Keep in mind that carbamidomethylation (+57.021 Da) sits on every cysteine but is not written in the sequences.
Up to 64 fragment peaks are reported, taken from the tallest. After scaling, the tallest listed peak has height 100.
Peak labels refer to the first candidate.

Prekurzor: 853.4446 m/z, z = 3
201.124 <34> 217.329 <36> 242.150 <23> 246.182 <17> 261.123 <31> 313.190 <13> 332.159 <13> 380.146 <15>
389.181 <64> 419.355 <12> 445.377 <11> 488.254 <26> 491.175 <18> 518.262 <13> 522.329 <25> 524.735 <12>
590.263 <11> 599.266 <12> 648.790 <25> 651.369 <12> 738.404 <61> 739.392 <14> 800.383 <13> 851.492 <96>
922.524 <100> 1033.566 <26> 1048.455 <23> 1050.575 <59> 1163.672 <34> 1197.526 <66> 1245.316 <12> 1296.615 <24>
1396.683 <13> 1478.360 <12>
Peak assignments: 246.182 (y2 +VK), 522.329 (y4 +YL), 651.369 (y5 +E), 738.404 (y6 +S), 851.492 (y7 +L), 922.524 (y8 +A), 1050.575 (y9 +Q), 1163.672 (y10 +L), 1197.526 (b13), 1033.566 (y9-NH3), 1048.455 (b12-H2O), 201.124 (int LS), 242.150 (int LQ), 380.146 (int SEY)
Ranked matches:
1. GIGGGYGSTQSTMVVLQALSEYLVK: 90%
PTMs: none | Molecular formula: C113H184N28O37S | Calculated mass: 2557.3098 Da | Precursor mass error: +0.9 ppm | Intensity explained: 61% | Backbone bonds with an ion: 9 of 24 | Order not fixed by the main ion series: G1-M13, Y22-L23, V24-K25

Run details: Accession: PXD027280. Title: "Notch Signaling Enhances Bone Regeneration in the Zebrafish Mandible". In terms of species, the sample is from Danio rerio. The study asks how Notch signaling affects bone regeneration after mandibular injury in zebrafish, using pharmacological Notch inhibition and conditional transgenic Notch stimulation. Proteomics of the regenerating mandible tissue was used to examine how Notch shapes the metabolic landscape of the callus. Conditions of this sample: material: regenerating mandible tissue. Proteins were proteolysed with trypsin. MS/MS acquired on Q Exactive HF. Multiply charged fragments may be listed at their singly charged m/z, since the data were charge-deconvoluted.